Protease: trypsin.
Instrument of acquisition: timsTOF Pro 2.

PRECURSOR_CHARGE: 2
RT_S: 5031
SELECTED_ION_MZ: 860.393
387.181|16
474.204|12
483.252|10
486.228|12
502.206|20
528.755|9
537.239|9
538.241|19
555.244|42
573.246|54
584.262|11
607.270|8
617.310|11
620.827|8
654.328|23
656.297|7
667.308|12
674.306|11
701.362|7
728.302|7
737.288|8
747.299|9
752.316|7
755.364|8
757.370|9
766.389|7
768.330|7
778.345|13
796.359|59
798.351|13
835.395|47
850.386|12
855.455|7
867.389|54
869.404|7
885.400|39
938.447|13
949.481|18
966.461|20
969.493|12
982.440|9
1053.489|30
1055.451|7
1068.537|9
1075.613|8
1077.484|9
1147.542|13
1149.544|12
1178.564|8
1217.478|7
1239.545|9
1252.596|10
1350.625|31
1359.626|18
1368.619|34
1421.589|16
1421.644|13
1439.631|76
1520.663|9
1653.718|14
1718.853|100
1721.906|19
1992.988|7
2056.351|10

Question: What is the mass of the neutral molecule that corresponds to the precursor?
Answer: 1718.771 Da, from (m/z − 1.00728) × 2.

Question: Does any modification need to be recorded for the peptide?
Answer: No.

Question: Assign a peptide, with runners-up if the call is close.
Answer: VTDADAPNTPAWEAVY
Assignment confidence: high, 99%

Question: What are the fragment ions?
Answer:
1439.63: b14
867.39: b9-18
573.25: b6
835.40: y7
555.24: b6-18
885.40: b9
1368.62: b13
1053.49: b11
502.21: b5
387.18: b4
1421.64: b14-18
1147.54: y10
486.23: int(WEAV)
667.31: y5
1520.66: b15-18
1239.55: b12
982.44: b10

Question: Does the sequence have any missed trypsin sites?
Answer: No site was missed.

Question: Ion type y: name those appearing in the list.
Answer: y5, y7 and y10.